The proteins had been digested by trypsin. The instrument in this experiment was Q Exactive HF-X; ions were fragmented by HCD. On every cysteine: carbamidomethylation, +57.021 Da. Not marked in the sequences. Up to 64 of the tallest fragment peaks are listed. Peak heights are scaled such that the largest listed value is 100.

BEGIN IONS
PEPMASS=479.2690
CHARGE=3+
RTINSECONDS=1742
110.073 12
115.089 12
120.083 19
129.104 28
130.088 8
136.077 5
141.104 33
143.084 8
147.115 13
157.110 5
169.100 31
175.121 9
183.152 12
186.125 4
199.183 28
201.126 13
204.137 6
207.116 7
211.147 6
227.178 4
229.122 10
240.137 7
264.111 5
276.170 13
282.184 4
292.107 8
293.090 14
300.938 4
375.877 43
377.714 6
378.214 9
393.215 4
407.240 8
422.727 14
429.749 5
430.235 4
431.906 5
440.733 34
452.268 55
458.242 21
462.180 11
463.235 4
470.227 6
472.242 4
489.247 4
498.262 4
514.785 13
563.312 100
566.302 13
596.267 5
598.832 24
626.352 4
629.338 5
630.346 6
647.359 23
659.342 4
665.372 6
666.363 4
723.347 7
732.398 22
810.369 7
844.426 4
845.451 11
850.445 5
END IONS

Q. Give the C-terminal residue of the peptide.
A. R (arginine).

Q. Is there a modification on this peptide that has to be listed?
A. No, there is none to report.

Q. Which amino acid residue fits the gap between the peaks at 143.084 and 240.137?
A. It works out to 97.053, which fits proline (P) (residue mass 97.053).

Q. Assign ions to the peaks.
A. 175.12 is y1, 276.17 is y2, 422.73 is y7²⁺, 458.24 is y8²⁺, 514.79 is y9²⁺, 563.31 is y10²⁺, 598.83 is y11²⁺, 647.36 is y12²⁺, 431.91 is y12³⁺, 143.08 is b2, 240.14 is b3, 157.11 is y1-H2O, 115.09 is a2, 282.18 is int. API

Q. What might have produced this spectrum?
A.
- AAPAPIAPGERETR, probability 99%